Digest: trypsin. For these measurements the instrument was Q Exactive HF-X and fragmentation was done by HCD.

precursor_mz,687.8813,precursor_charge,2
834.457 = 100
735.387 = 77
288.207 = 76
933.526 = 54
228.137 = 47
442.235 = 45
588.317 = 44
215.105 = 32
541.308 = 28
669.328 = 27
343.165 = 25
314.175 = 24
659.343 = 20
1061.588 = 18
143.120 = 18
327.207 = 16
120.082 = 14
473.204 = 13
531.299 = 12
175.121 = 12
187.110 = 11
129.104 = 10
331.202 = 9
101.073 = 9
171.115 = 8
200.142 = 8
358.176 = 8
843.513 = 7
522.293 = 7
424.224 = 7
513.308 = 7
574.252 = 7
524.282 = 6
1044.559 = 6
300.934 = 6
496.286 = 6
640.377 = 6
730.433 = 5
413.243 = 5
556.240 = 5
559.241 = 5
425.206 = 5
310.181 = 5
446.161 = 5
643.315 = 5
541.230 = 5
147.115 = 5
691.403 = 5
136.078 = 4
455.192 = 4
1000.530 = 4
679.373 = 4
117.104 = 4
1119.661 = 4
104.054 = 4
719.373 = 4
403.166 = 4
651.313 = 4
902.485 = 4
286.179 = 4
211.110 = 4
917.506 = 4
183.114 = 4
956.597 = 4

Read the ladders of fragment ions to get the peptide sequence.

The neutral mass is 1373.748 Da for the 2+ precursor at m/z 687.8813.

y series, read from the C-terminus, starting from water plus a proton (19.018):
y1 175.121: +156.103 = R
y2 288.207: +113.086 = L/I
y? 531.299: +243.092 = a gap consistent with D + Q, or E + N, or G + W
y? 588.317: +57.018 = G
y? 735.387: +147.070 = F
y? 834.457: +99.070 = V
y? 933.526: +99.069 = V
y? 1061.588: +128.062 = Q
How far from the last y ion to MH+? 313.17 = a stretch that the mass alone does not identify

Starting from a proton (1.007), the b series reads from the N-terminus:
b2 215.105: +214.098 = a gap consistent with D + V
b3 314.175: +99.070 = V
b4 442.235: +128.060 = Q
b5 541.308: +99.073 = V
b6 640.377: +99.069 = V

These singly charged ions give only part of the sequence: <gap 214.098>VQVVFG<gap 243.092>LR. Read L as L or I.

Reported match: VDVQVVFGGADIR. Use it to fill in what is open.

214.098: VD, 214.095 by calculation
243.092: GAD, 243.086 by calculation
The peptide's calculated mass is 1373.730 Da.

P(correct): 99%
Ions assigned: y8 834.457; y7 735.387; y2 288.207; y9 933.526; internal-VQ 228.137; b4 442.235; y6 588.317; b2 215.105; b5 541.308; internal-DVQ 343.165; b3 314.175; y10 1061.588; internal-VQV 327.207; imm. F 120.082; y5 531.299; y1 175.121; a2 187.110; imm. Q 101.073; internal-VQ-CO 200.142; y10-H2O++ 522.293; b4-H2O 424.224; a5 513.308; b5-NH3 524.282; y10-NH3 1044.559; b6 640.377; b4-NH3 425.206; parent-NH3++ 679.373; a3 286.179